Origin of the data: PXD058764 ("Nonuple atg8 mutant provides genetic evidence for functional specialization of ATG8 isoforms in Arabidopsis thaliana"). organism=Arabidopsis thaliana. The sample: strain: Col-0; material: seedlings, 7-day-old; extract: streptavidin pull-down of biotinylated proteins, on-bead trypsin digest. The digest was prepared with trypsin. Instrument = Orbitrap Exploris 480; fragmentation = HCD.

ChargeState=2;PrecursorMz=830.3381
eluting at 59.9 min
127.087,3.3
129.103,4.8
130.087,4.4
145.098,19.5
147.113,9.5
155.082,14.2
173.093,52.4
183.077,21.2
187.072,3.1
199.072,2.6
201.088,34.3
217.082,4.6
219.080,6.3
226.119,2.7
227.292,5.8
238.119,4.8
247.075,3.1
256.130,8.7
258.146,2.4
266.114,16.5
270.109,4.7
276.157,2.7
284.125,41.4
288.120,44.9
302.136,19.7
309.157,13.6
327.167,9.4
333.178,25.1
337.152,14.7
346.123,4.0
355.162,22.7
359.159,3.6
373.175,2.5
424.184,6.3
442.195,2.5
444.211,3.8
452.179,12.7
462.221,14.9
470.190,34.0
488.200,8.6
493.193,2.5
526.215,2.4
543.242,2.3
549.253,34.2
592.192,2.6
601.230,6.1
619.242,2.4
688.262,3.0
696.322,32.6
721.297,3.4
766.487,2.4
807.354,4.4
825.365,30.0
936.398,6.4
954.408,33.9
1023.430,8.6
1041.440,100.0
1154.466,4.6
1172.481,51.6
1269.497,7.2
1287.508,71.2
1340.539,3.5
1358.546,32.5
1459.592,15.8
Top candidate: EATADMSEEFSEGEK
Probability correct: 99%
Modified residues: none; Chemical formula: C67H102N16O31S; Mass error: -0.1 ppm; Matched intensity: 85%; Backbone bonds with an ion: 13 of 14; Source protein: Sucrose-phosphate synthase 1 (SPS1, Q94BT0); Taxon: Arabidopsis thaliana; Residues whose order the peaks leave open: E1-A2
Fragment assignments: y9 1041.440, y11 1287.508, a2 173.093, y10 1172.481, int(TAD) 288.120, b3-H2O 284.125, b2 201.088, y5 549.253, b5-H2O 470.190, y8 954.408, y6 696.322, y12 1358.546, y7 825.365, y3 333.178, b4-H2O 355.162, b2-H2O 183.077, b3 302.136, y13 1459.592, y4 462.221, y1 147.113, b5 488.200, y9-H2O 1023.430, y11-H2O 1269.497, y8-H2O 936.398, int(MS) 219.080, b6-H2O 601.230, y1-H2O 129.103, int(TAD-H2O) 270.109, int(SE) 217.082, y10-H2O 1154.466, y7-H2O 807.354, y1-NH3 130.087, int(SEE) 346.123, y4-H2O 444.211, int(ATAD) 359.159, y12-H2O 1340.539, y13-H2O(2+) 721.297, int(DM) 247.075, int(AD) 187.072, b7-H2O 688.262, y2 276.157, int(SE-H2O) 199.072, b4 373.175, int(SEEF) 493.193, b6 619.242, y2-H2O 258.146